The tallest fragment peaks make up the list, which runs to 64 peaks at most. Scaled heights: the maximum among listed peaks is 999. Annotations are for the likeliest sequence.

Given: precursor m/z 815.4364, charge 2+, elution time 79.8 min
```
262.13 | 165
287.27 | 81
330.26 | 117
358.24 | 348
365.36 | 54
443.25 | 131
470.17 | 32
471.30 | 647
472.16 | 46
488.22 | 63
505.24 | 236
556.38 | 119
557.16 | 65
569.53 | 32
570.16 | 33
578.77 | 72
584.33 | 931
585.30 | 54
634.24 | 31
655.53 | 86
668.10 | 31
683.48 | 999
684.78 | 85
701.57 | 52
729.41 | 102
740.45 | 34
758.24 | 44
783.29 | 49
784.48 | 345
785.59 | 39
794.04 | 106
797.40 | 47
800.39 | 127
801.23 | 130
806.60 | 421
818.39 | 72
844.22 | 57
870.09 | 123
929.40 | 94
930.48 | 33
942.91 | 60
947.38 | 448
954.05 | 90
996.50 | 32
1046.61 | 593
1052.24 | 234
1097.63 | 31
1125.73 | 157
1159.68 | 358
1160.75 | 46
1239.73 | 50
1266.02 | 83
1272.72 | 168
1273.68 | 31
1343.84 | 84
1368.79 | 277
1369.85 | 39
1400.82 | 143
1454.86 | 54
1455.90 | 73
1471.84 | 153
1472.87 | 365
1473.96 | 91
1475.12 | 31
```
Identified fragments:
m/z 262.13: y2 +SR
m/z 505.24: y4 +NE
m/z 634.24: y5 +E
m/z 818.39: y7 +PS
m/z 947.38: y8 +E
m/z 1046.61: y9 +V
m/z 1159.68: y10 +L
m/z 1272.72: y11 +L
m/z 1343.84: y12 +A
m/z 287.27: b1 +[TMT6plex]-G
m/z 358.24: b2 +A
m/z 471.30: b3 +L
m/z 584.33: b4 +L
m/z 683.48: b5 +V
m/z 996.50: b8 +EPS
m/z 1125.73: b9 +E
m/z 1239.73: b10 +N
m/z 1368.79: b11 +E
m/z 1455.90: b12 +S
m/z 488.22: y4-NH3
m/z 800.39: y7-H2O
m/z 929.40: y8-H2O
m/z 330.26: a2
m/z 443.25: a3
m/z 556.38: a4
m/z 655.53: a5
m/z 1097.63: a9
m/z 806.60: prec-H2O(2+)
m/z 472.16: b3 isotope
m/z 585.30: b4 isotope
m/z 1160.75: y10 isotope
m/z 1273.68: y11 isotope
m/z 1369.85: b11 isotope
What it could be:
1. [TMT6plex]-GALLVEPSENESR: 99%
Formula: C66[13C]4H117N18[15N]O25; Precursor error: +0.6 ppm; Explained intensity: 71%; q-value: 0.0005; Specificity: one end was not made by the enzyme; Stretches of unproven order: P7-S8

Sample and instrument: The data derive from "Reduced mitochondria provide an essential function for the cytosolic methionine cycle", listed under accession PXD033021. The biological material was derived from Paratrimastix pyriformis. Sample details: material: cells; tmt channels: differential centrifugation subcellular fractions (LOPIT). The digestion used trypsin. Instrument = Orbitrap Fusion; fragmentation = CID. Expect fragment mass errors of up to 0.5 m/z.